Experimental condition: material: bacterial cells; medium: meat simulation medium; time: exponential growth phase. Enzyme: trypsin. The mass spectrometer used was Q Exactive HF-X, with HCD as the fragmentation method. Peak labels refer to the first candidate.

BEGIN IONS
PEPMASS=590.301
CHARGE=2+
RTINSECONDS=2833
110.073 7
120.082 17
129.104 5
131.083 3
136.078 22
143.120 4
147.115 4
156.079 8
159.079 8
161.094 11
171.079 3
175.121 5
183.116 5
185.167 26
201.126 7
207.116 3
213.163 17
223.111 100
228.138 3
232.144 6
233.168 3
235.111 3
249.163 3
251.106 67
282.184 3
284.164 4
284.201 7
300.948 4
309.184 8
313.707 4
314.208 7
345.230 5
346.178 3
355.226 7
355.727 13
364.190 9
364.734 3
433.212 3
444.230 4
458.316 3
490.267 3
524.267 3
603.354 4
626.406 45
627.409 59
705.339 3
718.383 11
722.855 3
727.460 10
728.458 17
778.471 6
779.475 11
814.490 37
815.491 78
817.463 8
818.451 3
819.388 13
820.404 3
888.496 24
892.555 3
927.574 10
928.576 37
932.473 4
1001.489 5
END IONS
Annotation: 136.078 is imm Y, 120.082 is imm F, 819.388 is b7, 161.094 is y2, 110.073 is imm H, 1001.489 is b9-H2O, 932.473 is b8, 143.120 is a2, 524.267 is b5-H2O, 705.339 is b6
ID: GIHSFYNLSAA (tentative)